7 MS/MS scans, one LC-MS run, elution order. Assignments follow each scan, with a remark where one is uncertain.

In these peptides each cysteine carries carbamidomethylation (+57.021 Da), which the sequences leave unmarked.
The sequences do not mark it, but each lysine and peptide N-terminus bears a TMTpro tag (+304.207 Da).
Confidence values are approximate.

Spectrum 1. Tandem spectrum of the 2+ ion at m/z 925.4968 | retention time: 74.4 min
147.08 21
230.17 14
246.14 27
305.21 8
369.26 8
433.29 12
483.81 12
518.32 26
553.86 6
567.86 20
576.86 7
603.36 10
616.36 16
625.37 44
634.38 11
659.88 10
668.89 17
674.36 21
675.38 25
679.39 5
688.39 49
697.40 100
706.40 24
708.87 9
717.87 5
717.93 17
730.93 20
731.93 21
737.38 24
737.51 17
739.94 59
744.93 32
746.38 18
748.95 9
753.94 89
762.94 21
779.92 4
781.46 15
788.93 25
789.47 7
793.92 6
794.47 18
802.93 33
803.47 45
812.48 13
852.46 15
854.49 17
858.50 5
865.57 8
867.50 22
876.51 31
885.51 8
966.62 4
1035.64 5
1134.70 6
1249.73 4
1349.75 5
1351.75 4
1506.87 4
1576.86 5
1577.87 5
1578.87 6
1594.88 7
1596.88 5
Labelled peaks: y1 = 147.08; y2 = 246.14; b1 = 737.51; b2 = 865.57; b3 = 966.62; b6 2+ = 674.36; b7 2+ = 717.87; b8 2+ = 746.38; b9 2+ = 802.93; b10 2+ = 852.46; b4-H3PO4 = 1035.64; b5-H3PO4 = 1134.70; b5-H3PO4 2+ = 567.86; b6-H3PO4 = 1249.73; b6-H3PO4 2+ = 625.37; b7-H3PO4 2+ = 668.89; b7-H2O 2+ = 708.87; b8-H3PO4 2+ = 697.40; b8-H2O 2+ = 737.38; b9-H3PO4 = 1506.87; b9-H3PO4 2+ = 753.94; b9-H2O 2+ = 793.92; b10-H3PO4 2+ = 803.47; p-H3PO4 2+ = 876.51; cleaved tag = 305.21
Sequence: KQTS[Phospho]VDSGIVQ
Confidence: 99%
Observed mass: 1848.979 Da

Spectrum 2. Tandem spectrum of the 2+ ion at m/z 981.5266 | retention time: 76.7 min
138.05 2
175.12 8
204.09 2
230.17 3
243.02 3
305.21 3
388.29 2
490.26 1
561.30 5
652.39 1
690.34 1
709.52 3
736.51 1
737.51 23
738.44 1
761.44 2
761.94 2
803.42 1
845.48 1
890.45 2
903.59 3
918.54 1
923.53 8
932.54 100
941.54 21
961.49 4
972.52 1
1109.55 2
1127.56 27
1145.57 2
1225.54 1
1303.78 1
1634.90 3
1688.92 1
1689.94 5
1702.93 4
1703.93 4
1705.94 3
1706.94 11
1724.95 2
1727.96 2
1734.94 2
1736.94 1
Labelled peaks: y1 = 175.12; y4 = 490.26; y5 = 561.30; y6 = 690.34; y7 = 803.42; y8 = 890.45; y9 = 961.49; y11 = 1225.54; b1 = 737.51; y11-H3PO4 = 1127.56; b3-H3PO4 = 903.59; b7-H3PO4 = 1303.78; b7-H3PO4 2+ = 652.39; b9-H3PO4 2+ = 738.44; b11-H3PO4 = 1689.94; b11-H3PO4 2+ = 845.48; a1 = 709.52; p-H3PO4 2+ = 932.54; p-H2O 2+ = 972.52; cleaved tag = 305.21
Sequence: KPS[Phospho]ASLEATVDR
Confidence: 99%
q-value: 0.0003 | Observed mass: 1961.039 Da

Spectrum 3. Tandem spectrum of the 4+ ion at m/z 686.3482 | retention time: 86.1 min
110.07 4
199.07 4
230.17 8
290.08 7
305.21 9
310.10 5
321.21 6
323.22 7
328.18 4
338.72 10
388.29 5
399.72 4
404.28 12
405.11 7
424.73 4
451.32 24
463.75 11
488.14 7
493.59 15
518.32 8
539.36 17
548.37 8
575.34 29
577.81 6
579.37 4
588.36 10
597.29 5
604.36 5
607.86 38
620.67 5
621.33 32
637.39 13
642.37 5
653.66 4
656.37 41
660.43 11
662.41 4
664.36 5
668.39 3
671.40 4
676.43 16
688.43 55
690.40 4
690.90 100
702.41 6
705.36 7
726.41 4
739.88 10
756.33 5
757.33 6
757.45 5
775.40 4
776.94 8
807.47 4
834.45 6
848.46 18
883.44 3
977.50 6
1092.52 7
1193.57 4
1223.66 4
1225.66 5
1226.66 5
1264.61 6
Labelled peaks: y1 = 451.32; y2 = 579.37; y3 = 676.43; y3 2+ = 338.72; y8 2+ = 607.86; y10 2+ = 739.88; y10 3+ = 493.59; y11 2+ = 775.40; y13 2+ = 883.44; b1 = 404.28; b2 = 518.32; b3 = 575.34; b4 = 688.43; b5 = 848.46; b6 = 977.50; b7 = 1092.52; b8 = 1193.57; b9 = 1264.61; y9-H3PO4 2+ = 642.37; y10-H3PO4 2+ = 690.90; y11-H3PO4 2+ = 726.41; y12-H3PO4 2+ = 776.94; y13-H3PO4 2+ = 834.45; b4-NH3 = 671.40; a4 = 660.43; int(CE) = 290.08; int(CED) = 405.11; cleaved tag = 305.21
Sequence: VNGLCEDTAPS[Phospho]PGRVEPQK
Confidence: 98%
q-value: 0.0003 | Observed mass: 2741.364 Da

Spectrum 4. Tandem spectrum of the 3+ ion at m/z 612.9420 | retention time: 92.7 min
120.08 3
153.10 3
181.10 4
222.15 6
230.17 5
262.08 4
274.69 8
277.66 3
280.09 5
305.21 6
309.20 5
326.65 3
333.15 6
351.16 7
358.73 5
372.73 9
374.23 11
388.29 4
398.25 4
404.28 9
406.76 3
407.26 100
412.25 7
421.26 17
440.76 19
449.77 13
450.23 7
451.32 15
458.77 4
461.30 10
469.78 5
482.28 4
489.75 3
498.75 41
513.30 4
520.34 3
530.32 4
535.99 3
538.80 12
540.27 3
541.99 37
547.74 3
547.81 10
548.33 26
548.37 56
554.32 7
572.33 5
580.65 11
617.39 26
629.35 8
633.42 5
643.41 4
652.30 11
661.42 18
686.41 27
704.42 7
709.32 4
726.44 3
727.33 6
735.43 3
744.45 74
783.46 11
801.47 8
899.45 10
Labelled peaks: y3 = 280.09; b4 = 727.33; y3-H2O = 262.08; b3-H3PO4 = 572.33; b3-H2O = 652.30; b4-H3PO4 = 629.35; b4-H2O = 709.32; F immonium = 120.08; cleaved tag = 305.21
Sequence: S[Phospho]PTGPSNSFLANM[Oxidation]GG
Confidence: 55%
Lower-ranked matches: none of these, probability 45%
Observed mass: 1835.804 Da

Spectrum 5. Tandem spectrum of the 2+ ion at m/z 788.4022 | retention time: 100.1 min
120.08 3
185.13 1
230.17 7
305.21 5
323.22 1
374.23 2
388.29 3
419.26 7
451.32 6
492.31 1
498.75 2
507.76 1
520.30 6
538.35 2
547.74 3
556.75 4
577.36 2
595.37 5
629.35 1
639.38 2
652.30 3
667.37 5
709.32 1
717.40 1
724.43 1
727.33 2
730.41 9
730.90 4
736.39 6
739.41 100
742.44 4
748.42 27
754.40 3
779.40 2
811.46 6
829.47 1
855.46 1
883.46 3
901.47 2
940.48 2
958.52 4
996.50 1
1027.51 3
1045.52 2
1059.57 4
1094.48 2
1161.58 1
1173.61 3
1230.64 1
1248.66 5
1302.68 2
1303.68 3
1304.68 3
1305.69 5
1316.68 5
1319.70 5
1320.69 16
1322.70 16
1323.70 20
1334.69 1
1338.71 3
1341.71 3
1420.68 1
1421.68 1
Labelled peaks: y1 = 451.32; y2 = 538.35; y3 = 595.37; y4 = 742.44; b1 = 419.26; b2 = 520.30; b3 = 667.37; y3-H2O = 577.36; y4-H2O = 724.43; y5-H3PO4 = 811.46; y6-H3PO4 = 958.52; y7-H3PO4 = 1059.57; b4-H3PO4 = 736.39; b5-H3PO4 = 883.46; b6-H3PO4 = 940.48; b7-H3PO4 = 1027.51; a2 = 492.31; a3 = 639.38; p-H3PO4 2+ = 739.41; p-H2O 2+ = 779.40; F immonium = 120.08; cleaved tag = 305.21
Sequence: NTFS[Phospho]FGSK
Confidence: 99%
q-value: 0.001 | Observed mass: 1574.790 Da

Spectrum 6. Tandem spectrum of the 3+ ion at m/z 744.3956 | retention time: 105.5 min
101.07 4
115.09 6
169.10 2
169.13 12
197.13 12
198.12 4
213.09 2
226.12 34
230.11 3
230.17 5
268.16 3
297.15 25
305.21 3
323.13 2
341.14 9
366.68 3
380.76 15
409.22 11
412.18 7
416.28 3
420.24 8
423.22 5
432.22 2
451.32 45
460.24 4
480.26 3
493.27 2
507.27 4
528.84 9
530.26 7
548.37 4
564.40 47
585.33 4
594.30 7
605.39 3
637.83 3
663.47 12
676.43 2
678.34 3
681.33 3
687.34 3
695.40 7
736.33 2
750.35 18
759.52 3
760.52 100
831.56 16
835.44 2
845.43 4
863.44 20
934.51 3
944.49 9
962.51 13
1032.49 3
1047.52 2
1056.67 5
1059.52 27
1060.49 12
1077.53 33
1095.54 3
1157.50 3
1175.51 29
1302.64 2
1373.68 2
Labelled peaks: y1 = 451.32; y2 = 564.40; y3 = 663.47; y4 = 760.52; y4 2+ = 380.76; y5 = 831.56; y5 2+ = 416.28; y7 = 1056.67; y7 2+ = 528.84; b1 = 420.24; b2 = 507.27; b3 = 594.30; b4 = 681.33; b7 = 1060.49; b8 = 1175.51; b5-H3PO4 = 750.35; b6-H3PO4 = 863.44; b7-H3PO4 = 962.51; b8-H3PO4 = 1077.53; b8-H2O = 1157.50; b10-H3PO4 = 1302.64; b11-H3PO4 = 1373.68; a7 = 1032.49; int(AP) = 169.10; int(PV-CO) = 169.13; int(PV) = 197.13; int(PQ-CO) = 198.12; int(DP) = 213.09; int(PQ) = 226.12; int(APV) = 268.16; int(PQA) = 297.15; int(DPQ) = 341.14; int(DPQA) = 412.18; int(PQAPV) = 493.27; Q immonium = 101.07; cleaved tag = 305.21
Sequence: DSSSS[Phospho]LVDPQAPVIK
Confidence: 95%
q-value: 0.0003 | Observed mass: 2230.165 Da

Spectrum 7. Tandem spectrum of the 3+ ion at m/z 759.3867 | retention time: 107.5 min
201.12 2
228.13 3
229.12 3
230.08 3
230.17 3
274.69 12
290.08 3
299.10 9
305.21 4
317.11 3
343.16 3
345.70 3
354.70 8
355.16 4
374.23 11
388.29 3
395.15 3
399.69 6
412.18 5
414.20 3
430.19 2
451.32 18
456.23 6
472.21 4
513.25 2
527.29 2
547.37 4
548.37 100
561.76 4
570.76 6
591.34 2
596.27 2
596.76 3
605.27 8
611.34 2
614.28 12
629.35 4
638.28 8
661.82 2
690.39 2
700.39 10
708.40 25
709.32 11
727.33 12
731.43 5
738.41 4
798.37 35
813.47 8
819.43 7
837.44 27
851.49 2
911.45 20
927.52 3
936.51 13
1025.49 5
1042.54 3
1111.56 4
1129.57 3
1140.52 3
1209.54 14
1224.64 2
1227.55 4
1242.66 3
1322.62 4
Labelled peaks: y1 = 451.32; y2 = 548.37; y2 2+ = 274.69; y3 = 708.40; y3 2+ = 354.70; y4 = 837.44; y5 = 936.51; b1 = 472.21; b4 = 727.33; b5 = 798.37; b6 = 911.45; b7 = 1025.49; b8 = 1140.52; b9 = 1227.55; y3-H2O = 690.39; y4-H2O = 819.43; b3-H2O = 638.28; b4-H3PO4 = 629.35; b4-H2O = 709.32; b5-H3PO4 = 700.39; b6-H3PO4 = 813.47; b7-H3PO4 = 927.52; b8-H3PO4 = 1042.54; b9-H3PO4 = 1129.57; b9-H2O = 1209.54; b10-H3PO4 = 1242.66; b10-H2O = 1322.62; int(SL) = 201.12; int(LN) = 228.13; int(VE) = 229.12; int(ND) = 230.08; int(EC) = 290.08; int(NDS-H2O) = 299.10; int(NDS) = 317.11; int(LND) = 343.16; int(ALND) = 414.20; int(LNDS) = 430.19; cleaved tag = 305.21
Sequence: S[Phospho]PSAALNDSLVECPK
Confidence: 99%
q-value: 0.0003 | Observed mass: 2275.138 Da

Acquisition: Phosphoproteomics runs (pSer/pThr/pTyr) of TMT-labelled multiplexed samples, acquired in several TMT batches, each fractionated before LC-MS. TMT-labelled peptides enriched for phosphopeptides (pS/pT/pY), fractionated, analysed by LC-MS with a 180 min gradient. Sample details: fraction: 6. The protease here was trypsin. The peptide ions were fragmented by HCD.